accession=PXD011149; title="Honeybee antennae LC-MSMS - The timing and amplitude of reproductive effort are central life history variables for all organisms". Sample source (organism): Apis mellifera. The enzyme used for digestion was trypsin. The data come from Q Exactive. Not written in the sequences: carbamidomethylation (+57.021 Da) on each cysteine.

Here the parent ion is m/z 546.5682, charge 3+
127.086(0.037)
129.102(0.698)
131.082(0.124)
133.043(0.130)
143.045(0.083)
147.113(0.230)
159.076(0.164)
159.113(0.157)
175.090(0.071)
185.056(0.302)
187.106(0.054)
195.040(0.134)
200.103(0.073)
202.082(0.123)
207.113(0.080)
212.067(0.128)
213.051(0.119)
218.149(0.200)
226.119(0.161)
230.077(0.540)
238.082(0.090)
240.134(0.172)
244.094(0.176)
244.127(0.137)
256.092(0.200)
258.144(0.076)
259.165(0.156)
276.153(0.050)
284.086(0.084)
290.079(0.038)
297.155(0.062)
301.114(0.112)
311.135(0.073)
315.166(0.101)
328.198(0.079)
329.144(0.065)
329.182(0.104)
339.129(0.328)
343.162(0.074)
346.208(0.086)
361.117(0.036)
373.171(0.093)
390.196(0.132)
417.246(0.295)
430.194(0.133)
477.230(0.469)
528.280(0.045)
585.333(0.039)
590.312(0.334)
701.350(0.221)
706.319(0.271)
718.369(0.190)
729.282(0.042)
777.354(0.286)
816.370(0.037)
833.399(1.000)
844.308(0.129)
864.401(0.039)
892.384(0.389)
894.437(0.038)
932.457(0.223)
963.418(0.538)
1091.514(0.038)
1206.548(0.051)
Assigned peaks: 147.113 y1 | 218.149 y2 | 346.208 y3 | 417.246 y4 | 706.319 y6 | 777.354 y7 | 892.384 y8 | 963.418 y9 | 1091.514 y10 | 1206.548 y11 | 230.077 b2 | 301.114 b3 | 129.102 y1-18 | 328.198 y3-18 | 329.182 y3-17 | 528.280 y5-18 | 212.067 b2-18 | 213.051 b2-17 | 284.086 b3-17 | 729.282 b7-17 | 844.308 b8-17 | 202.082 a2 | 311.135 int. EAQ-18 | 315.166 int. DKA | 329.144 int. EAQ | 361.117 int. ACE | 430.194 int. DKAD | 133.043 imm C(cam)
Call: DNAMDKADACEAQAK
Probability: 99%
Modified residues: only the fixed ones | Monoisotopic mass: 1636.6821 Da | Error: +0.4 ppm | Matched intensity: 47% | Cleavages seen: 12 of 14 | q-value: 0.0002 | Protein: Tropomyosin-1 (408414, A0A7M7GLV1) | Location: 16-30 | Protein's organism: Apis mellifera | Order not fixed by the main ion series: D1-N2, C10-E11
Probably co-isolated: ASVDQLSNEK [z=2] - 159.076 b2 | 258.144 b3 | 276.153 y2 | 373.171 b4 | 390.196 y3 | 477.230 y4 | 590.312 y5 | 701.350 b7 | 718.369 y6 | 833.399 y7